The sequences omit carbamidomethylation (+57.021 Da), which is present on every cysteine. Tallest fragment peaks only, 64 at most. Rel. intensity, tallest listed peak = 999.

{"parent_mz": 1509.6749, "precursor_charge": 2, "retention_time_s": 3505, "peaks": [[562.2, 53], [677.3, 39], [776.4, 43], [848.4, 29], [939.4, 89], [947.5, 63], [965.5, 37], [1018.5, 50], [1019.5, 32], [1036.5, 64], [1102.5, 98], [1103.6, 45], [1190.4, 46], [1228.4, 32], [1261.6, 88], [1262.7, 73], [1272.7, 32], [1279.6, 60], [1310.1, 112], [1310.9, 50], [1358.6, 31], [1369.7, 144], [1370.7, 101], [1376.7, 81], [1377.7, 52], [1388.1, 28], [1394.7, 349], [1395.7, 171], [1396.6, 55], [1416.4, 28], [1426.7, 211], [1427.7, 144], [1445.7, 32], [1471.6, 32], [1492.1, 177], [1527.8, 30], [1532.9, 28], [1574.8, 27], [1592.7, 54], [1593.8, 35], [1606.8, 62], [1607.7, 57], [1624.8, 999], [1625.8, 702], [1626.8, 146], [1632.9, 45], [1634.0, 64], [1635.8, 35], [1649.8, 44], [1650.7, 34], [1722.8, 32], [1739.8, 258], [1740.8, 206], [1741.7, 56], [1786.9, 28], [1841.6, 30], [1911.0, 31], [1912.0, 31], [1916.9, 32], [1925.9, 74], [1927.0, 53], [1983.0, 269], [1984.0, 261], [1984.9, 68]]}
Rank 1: GMGLSMGTMVAGWDPTGPGLYYVDSDGQR (firm)
Molecular formula: C130H196N34O43S3
Monoisotopic mass: 3017.3358 Da
Matched intensity: 81%
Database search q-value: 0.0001
Measured neutral mass: 3017.335 Da
Residues the ladder does not order: G1-V10, G19-L20, S25-R29
Annotated peaks: 562.2 y5 | 677.3 y6 +D | 776.4 y7 +V | 939.4 y8 +Y | 1102.5 y9 +Y | 1272.7 y11 +GL | 1369.7 y12 +P | 1426.7 y13 +G | 1527.8 y14 +T | 1624.8 y15 +P | 1739.8 y16 +D | 1925.9 y17 +W | 1983.0 y18 +G | 965.5 b10 | 1036.5 b11 +A | 1279.6 b13 +GW | 1394.7 b14 +D | 1592.7 b16 +PT | 1649.8 b17 +G | 1916.9 b20 +PGL | 1606.8 y15-H2O | 1722.8 y16-NH3 | 848.4 b9-H2O | 947.5 b10-H2O | 1018.5 b11-H2O | 1261.6 b13-H2O | 1376.7 b14-H2O | 1574.8 b16-H2O | 1103.6 y9 13C | 1262.7 b13-H2O 13C | 1370.7 y12 13C | 1377.7 b14-H2O 13C | 1395.7 b14 13C | 1427.7 y13 13C | 1593.8 b16 13C | 1607.7 y15-H2O 13C | 1625.8 y15 13C | 1650.7 b17 13C | 1740.8 y16 13C | 1927.0 y17 13C | 1984.0 y18 13C

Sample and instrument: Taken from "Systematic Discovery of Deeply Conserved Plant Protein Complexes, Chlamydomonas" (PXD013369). Sampled organism(s): Chlamydomonas reinhardtii. Recorded for this sample: run type: fraction series; material: whole cells; fraction: 50. Digestion of the proteins employed trypsin. Fragmentation was carried out by CID. Fragment tolerance: 0.5 m/z.